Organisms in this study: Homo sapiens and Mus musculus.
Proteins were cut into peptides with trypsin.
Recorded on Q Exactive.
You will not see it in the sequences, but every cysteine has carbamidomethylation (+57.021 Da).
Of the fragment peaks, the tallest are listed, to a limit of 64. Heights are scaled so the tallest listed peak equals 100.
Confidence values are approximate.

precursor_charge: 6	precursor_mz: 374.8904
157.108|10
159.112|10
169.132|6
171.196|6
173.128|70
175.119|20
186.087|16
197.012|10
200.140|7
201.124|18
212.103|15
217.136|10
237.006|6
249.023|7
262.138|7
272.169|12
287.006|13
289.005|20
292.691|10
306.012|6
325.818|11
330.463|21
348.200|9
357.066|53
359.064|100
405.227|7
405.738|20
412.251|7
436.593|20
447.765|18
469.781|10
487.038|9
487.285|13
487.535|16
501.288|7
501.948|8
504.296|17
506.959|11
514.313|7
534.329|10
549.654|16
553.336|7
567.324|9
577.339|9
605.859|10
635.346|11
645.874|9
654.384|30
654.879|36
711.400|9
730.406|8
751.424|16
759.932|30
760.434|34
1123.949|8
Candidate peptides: {"VSLANLKPNPGSKKPERRPR": "very high, 99%"}
Modifications: none | Precursor mass error: +0.6 ppm | Matched intensity: 33% | Bonds covered: 11 of 19 | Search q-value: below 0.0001 | From protein: Large ribosomal subunit protein uL15m (MRPL15, Q9P015) | Location: 22-41
Fragment assignments: 157.108 -> y1-18 | 159.112 -> a2 | 175.119 -> y1 | 272.169 -> y2 | 292.691 -> y4^2+ | 405.738 -> y6^2+ | 412.251 -> b8^2+ | 436.593 -> y11^3+ | 469.781 -> y7^2+ | 506.959 -> y13^3+ | 549.654 -> y14^3+ | 577.339 -> y9^2+ | 605.859 -> y10^2+ | 645.874 -> y11-17^2+ | 654.384 -> y11^2+ | 711.400 -> y12^2+ | 751.424 -> y13-17^2+ | 759.932 -> y13^2+ | 760.434 -> y13^2+ M+1